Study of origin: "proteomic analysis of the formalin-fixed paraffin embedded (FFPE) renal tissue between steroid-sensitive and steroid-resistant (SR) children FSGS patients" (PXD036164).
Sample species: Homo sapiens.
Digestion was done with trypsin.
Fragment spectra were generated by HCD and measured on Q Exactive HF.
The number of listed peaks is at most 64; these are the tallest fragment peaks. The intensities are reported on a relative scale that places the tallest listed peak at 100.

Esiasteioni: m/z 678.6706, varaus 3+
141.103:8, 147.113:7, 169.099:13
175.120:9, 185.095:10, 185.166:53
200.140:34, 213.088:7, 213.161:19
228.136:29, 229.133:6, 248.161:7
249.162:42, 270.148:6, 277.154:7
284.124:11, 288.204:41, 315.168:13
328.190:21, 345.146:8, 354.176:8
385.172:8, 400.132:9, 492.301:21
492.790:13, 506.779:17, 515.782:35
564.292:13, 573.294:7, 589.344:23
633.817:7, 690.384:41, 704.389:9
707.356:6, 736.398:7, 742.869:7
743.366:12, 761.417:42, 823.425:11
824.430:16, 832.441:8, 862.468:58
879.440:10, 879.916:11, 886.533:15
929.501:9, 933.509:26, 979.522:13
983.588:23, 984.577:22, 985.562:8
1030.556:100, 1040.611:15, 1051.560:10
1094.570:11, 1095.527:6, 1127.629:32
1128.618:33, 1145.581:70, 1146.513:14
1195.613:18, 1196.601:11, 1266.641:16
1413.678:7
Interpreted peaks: 147.113 -> y(1), 704.389 -> y(7), 832.441 -> y(8), 979.522 -> y(9), 1195.613 -> y(11), 1266.641 -> y(12), 633.817 -> y(12)++, 1413.678 -> y(13), 707.356 -> y(13)++, 742.869 -> y(14)++, 277.154 -> b(2), 249.162 -> a(2), 743.366 -> y(14)++ isotope
Candidate sequences:
  LYGSEAFATDFQDSAAAK(me)K, probability 0.30
  LYGSEAFATDFQD(me)SAAAKK, probability 0.10
  another sequence or form, probability 0.60
Observed mass: 2032.990 Da